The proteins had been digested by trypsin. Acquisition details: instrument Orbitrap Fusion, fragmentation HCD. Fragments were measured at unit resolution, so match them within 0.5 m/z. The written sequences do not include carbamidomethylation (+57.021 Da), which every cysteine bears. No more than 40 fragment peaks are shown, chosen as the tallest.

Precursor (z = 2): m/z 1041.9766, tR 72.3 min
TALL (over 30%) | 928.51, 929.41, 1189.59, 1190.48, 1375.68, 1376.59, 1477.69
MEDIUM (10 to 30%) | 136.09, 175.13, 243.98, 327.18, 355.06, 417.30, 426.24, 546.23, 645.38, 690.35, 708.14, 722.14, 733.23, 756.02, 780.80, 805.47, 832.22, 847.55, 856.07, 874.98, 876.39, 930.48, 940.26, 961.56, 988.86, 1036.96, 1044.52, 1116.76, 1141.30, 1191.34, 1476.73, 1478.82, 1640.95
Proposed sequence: EAN[Deamidated]GAYTWFNPADVELER
P(correct): 0.70
Runners-up: EANGAYTWFN[Deamidated]PADVELER (0.15); something else (0.15)
Same sequence; the site is what is uncertain.
Precursor neutral mass: 2081.939 Da
Peak labels, assuming the first: 175.13 [y1], 417.30 [y3], 546.23 [y4], 645.38 [y5], 928.51 [y8], 1189.59 [y10], 1375.68 [y11], 1476.73 [y12], 856.07 [y14++], 355.06 [b4-H2O], 426.24 [b5-H2O], 690.35 [b7-H2O], 876.39 [b8-H2O], 136.09 [imm Y], 929.41 [y8 M+1], 1190.48 [y10 M+1], 1376.59 [y11 M+1]